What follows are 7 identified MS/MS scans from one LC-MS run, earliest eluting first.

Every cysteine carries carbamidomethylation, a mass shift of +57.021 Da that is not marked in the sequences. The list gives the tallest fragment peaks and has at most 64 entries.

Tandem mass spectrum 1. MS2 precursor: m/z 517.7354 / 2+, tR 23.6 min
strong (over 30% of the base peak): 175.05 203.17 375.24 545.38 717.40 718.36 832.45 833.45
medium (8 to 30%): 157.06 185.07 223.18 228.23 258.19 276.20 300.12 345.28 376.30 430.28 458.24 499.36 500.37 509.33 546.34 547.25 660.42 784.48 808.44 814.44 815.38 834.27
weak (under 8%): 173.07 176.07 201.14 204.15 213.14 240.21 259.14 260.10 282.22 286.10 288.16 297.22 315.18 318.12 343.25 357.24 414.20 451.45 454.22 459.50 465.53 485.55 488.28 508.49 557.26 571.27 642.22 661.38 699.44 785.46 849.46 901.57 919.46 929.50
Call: DSDGDGIVEK
Confidence: confident
Molecular formula: C41H67N11O20
What each peak is:
276.20 y2
375.24 y3
488.28 y4
545.38 y5
660.42 y6
717.40 y7
832.45 y8
919.46 y9
203.17 b2
318.12 b3
547.25 b6
258.19 y2-H2O
699.44 y7-H2O
814.44 y8-H2O
901.57 y9-H2O
185.07 b2-H2O
300.12 b3-H2O
642.22 b7-H2O
175.05 a2
376.30 y3+i
546.34 y5+i
661.38 y6+i
718.36 y7+i
833.45 y8+i

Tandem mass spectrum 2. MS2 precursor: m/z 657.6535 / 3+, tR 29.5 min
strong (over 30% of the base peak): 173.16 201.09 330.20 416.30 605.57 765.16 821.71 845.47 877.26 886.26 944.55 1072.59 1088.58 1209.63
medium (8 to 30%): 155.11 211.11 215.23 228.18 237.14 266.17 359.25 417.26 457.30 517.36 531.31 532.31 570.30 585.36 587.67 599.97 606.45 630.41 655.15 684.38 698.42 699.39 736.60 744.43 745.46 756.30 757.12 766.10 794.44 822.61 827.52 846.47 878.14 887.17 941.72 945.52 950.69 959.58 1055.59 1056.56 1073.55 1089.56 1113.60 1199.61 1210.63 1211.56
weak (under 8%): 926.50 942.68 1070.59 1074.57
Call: AEELGYVHQVTNVDGPDK
Confidence: confident
Molecular formula: C85H131N23O31
What each peak is:
359.25 y3
416.30 y4
531.31 y5
266.17 y5(2+)
630.41 y6
744.43 y7
845.47 y8
944.55 y9
1072.59 y10
1209.63 y11
605.57 y11(2+)
655.15 y12(2+)
736.60 y13(2+)
765.16 y14(2+)
821.71 y15(2+)
886.26 y16(2+)
950.69 y17(2+)
201.09 b2
330.20 b3
926.50 y9-H2O
1055.59 y10-NH3
173.16 a2
417.26 y4+i
532.31 y5+i
745.46 y7+i
846.47 y8+i
945.52 y9+i
1056.56 y10-NH3+i
1073.55 y10+i
1210.63 y11+i

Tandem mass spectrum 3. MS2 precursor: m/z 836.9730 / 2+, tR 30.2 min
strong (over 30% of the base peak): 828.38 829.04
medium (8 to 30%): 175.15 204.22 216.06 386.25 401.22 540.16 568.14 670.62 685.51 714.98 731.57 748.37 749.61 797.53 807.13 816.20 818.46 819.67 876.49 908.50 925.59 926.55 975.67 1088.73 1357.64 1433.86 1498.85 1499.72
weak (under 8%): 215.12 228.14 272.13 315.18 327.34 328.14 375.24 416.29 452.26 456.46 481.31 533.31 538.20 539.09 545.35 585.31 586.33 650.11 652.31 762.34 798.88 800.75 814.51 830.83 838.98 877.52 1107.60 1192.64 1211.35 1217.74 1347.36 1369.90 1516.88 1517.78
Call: RLGEELVKPIYAER
Confidence: confident
Molecular formula: C75H125N21O22
What each peak is:
175.15 y1
375.24 y3
538.20 y4
748.37 y6
876.49 y7
975.67 y8
1088.73 y9
1217.74 y10
1516.88 y13
327.34 b3
456.46 b4
585.31 b5
797.53 b7
925.59 b8
1369.90 b12
685.51 b12(2+)
1498.85 b13
908.50 b8-NH3
828.38 parent-H2O(2+)
877.52 y7+i
1499.72 b13+i
1517.78 y13+i

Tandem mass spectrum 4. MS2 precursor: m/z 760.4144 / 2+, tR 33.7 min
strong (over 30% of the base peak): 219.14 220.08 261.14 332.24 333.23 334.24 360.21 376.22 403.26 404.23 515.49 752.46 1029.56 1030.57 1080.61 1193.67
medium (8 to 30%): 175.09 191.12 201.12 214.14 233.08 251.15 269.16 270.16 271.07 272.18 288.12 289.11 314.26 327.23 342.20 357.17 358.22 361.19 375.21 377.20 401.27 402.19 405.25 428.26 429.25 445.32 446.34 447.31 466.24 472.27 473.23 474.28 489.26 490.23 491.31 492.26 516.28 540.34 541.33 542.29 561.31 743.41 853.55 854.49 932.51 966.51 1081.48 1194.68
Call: AAAILNLTPDHLDR
Confidence: fairly confident
Molecular formula: C66H110N20O21
What each peak is:
175.09 y1
403.26 y3
540.34 y4
752.46 y6
853.55 y7
966.51 y8
1080.61 y9
1193.67 y10
214.14 b3
327.23 b4
854.49 y7+i
1081.48 y9+i
1194.68 y10+i

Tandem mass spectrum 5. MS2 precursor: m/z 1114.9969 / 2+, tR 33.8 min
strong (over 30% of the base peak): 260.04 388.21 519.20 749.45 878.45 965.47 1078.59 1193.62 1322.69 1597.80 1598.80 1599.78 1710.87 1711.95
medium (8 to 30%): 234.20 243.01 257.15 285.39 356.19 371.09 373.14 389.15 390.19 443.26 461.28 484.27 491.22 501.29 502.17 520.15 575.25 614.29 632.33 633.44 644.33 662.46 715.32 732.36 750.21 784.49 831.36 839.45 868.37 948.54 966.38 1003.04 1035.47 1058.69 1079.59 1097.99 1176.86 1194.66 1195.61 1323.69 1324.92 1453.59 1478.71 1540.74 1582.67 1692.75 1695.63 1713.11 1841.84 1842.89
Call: MQQMLGSMEDISESSNNISK
Confidence: confident
Molecular formula: C88H149N25O36S3
What each peak is:
234.20 y2
461.28 y4
575.25 y5
662.46 y6
749.45 y7
878.45 y8
965.47 y9
1078.59 y10
1193.62 y11
1322.69 y12
1453.59 y13
1540.74 y14
1597.80 y15
1710.87 y16
1841.84 y17
260.04 b2
388.21 b3
519.20 b4
632.33 b5
443.26 y4-H2O
644.33 y6-H2O
732.36 y7-NH3
948.54 y9-NH3
1692.75 y16-H2O
243.01 b2-NH3
371.09 b3-NH3
501.29 b4-H2O
614.29 b5-H2O
491.22 a4
389.15 b3+i
966.38 y9+i
1079.59 y10+i
1194.66 y11+i
1323.69 y12+i
1598.80 y15+i
1711.95 y16+i
1842.89 y17+i

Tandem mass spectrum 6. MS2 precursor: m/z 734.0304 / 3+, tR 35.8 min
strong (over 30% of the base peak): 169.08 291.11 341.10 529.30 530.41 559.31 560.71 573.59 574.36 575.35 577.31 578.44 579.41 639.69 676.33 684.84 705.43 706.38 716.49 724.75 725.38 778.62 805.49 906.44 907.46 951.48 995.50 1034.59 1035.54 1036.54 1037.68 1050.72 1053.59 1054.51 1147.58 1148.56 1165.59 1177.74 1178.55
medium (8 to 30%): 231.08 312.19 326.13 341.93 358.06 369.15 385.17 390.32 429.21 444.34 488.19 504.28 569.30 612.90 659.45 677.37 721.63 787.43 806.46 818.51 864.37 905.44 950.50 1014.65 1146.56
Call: KEGYVQISEIFTETANNEK
Confidence: confident
Molecular formula: C96H150N24O35
What each peak is:
390.32 y3
504.28 y4
575.35 y5
676.33 y6
805.49 y7
906.44 y8
1053.59 y9
577.31 b5
705.43 b6
818.51 b7
905.44 b8
1034.59 b9
1147.58 b10
574.36 b10(2+)
659.45 y6-NH3
787.43 y7-H2O
559.31 b5-H2O
677.37 y6+i
706.38 b6+i
806.46 y7+i
1054.51 y9+i
1148.56 b10+i

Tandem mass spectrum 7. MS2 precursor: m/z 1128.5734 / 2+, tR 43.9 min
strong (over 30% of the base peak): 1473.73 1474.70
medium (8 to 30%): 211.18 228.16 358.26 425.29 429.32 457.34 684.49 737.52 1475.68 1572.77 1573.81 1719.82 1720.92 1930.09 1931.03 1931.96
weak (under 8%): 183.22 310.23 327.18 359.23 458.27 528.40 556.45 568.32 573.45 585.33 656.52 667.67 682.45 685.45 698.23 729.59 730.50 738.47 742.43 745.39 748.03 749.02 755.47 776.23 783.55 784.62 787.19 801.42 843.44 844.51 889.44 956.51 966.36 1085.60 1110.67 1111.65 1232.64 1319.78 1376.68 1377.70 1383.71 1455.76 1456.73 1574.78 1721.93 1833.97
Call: VQVPIFVPGSFELTAMDYSR
Confidence: confident
Molecular formula: C104H158N24O30S
What each peak is:
425.29 y3
742.43 y6
843.44 y7
956.51 y8
1085.60 y9
1232.64 y10
1319.78 y11
1376.68 y12
1473.73 y13
737.52 y13(2+)
1572.77 y14
1719.82 y15
1930.09 y17
228.16 b2
327.18 b3
684.49 b6
783.55 b7
1455.76 y13-H2O
1456.73 y13-NH3
211.18 b2-NH3
310.23 b3-NH3
656.52 a6
755.47 a7
685.45 b6+i
1377.70 y12+i
1474.70 y13+i
1573.81 y14+i
1720.92 y15+i
1931.03 y17+i

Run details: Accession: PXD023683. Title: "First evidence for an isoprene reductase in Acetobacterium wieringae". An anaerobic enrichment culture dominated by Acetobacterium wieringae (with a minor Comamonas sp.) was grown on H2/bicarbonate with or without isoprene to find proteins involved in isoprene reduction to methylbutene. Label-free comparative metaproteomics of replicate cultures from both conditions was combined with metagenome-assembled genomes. Sample details: organism: enrichment culture (Acetobacterium wieringae and Comamonas sp.); material: cells; medium: H2/bicarbonate minimal medium; treatment: isoprene; time: 10 days. The protease used was trypsin. Setup: Orbitrap Fusion Lumos, HCD. Fragment tolerance: 0.5 m/z.